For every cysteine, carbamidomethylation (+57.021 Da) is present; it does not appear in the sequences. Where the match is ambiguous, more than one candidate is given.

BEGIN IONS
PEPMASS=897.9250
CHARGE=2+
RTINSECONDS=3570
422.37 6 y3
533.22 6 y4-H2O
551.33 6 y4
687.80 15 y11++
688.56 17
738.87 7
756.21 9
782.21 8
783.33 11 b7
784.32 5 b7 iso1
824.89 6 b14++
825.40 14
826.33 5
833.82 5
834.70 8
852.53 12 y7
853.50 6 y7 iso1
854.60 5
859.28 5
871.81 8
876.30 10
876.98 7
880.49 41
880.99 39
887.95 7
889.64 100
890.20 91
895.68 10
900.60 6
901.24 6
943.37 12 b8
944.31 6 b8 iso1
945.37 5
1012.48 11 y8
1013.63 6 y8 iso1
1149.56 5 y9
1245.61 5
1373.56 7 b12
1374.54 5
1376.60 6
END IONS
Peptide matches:
1. MTSTPQHCPGFEQFK | 99%
Calculated monoisotopic mass: 1793.7865 Da
Precursor error: +27.2 ppm
Share of listed intensity explained: 22%
Backbone bonds with an ion: 7 of 14
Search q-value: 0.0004

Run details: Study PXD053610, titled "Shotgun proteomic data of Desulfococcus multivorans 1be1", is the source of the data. This sample is of Desulfococcus multivorans DSM 2059 origin. Conditions of this sample: strain: 1be1 (DSM 2059); material: cells; extract: whole-cell lysate, tryptic digest (soluble proteins, shotgun). The proteins underwent trypsin digestion. What were the spectra measured on? Bruker Daltonics amaZon series. Fragment tolerance: 0.5 m/z.